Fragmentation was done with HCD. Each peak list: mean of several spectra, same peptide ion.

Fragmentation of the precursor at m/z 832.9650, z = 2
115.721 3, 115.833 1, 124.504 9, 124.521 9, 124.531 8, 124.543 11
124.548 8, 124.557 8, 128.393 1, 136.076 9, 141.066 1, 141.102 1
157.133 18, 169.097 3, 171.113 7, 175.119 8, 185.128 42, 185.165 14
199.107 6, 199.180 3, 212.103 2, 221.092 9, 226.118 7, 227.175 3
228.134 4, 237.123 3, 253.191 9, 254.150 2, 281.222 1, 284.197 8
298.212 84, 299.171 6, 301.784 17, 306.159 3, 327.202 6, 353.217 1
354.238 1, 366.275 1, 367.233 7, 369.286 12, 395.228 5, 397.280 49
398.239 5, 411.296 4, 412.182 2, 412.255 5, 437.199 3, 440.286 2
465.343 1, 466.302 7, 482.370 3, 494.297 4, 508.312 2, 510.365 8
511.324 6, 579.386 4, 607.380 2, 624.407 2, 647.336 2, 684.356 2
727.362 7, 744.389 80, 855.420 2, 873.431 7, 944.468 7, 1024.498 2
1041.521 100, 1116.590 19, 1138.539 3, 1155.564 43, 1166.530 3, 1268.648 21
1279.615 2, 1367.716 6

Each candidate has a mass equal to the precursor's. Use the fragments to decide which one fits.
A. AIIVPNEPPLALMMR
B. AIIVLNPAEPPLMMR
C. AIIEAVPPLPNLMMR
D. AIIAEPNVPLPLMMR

AIIVLNPAEPPLMMR, candidate B. A count of matched b and y ions gives 9 for A, 17 for B, 7 for C and 8 for D.

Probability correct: 0.99
Identified fragments: 1041.521 y9+ | 298.212 b3+ | 744.389 y6+ | 397.280 b4+ | 1155.564 y10+ | 185.128 b2+ | 1268.648 y11+ | 157.133 a2+ | 369.286 a4+ | 175.119 y1+ | 510.365 b5+ | 873.431 y7+ | 727.362 y6-NH3+ | 944.468 y8+ | 1367.716 y12+ | 327.202 int VLN | 228.134 int LN | 227.175 int II | 437.199 y3+ | 169.097 int PA | 306.159 y2+ | 1138.539 y10-NH3+ | 482.370 a5+ | 199.180 int II-CO | 647.336 y5+ | 607.380 b6-NH3+ | 624.407 b6+ | 1024.498 y9-NH3+ | 412.182 int NPAE | 684.356 y12++ | 212.103 int NP | 440.286 int IVLN | 855.420 y7-H2O+ | 141.102 int PA-CO